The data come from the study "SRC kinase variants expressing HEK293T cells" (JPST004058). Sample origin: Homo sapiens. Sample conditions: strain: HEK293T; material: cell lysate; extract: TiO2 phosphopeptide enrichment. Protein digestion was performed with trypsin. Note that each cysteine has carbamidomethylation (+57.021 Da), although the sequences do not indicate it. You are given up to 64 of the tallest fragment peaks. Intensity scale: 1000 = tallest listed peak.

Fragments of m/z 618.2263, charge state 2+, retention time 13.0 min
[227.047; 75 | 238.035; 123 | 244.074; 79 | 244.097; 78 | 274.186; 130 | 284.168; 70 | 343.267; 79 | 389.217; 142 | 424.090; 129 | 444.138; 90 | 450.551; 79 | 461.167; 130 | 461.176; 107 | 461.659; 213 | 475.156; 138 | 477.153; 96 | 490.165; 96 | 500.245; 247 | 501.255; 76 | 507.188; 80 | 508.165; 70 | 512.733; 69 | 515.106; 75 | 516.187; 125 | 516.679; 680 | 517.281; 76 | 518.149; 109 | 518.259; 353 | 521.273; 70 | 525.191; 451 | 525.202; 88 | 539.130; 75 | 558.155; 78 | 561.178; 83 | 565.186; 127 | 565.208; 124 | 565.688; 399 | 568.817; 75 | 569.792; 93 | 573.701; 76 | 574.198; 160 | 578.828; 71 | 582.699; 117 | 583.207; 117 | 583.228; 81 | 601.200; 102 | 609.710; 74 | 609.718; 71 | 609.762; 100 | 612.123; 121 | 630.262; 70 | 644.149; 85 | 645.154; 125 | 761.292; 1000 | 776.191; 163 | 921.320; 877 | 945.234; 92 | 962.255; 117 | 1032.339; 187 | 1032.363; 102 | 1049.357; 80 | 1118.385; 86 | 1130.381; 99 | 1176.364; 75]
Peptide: ADQCY(ph)EDVR
Confidence in the match: almost certain
PTMs: phosphorylation on Y5
Molecular formula: C46H71N14O22PS
Precursor mass error: +4.4 ppm
Share of listed intensity explained: 53%
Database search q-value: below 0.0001
From protein: Coronin-1A (CORO1A, P31146)
Stretches of unproven order: V8-R9
Explained peaks:
274.186	y2
389.217	y3
461.167	y6(2+)
475.156	b4
500.245	y4-18
516.187	y7-18(2+)
516.679	y7-17(2+)
518.259	y4
525.191	y7(2+)
573.701	y8-18(2+)
574.198	y8-17(2+)
582.699	y8(2+)
609.710	p-17(2+)
761.292	y5
921.320	y6
945.234	b7-17
962.255	b7
1032.339	y7-17
1049.357	y7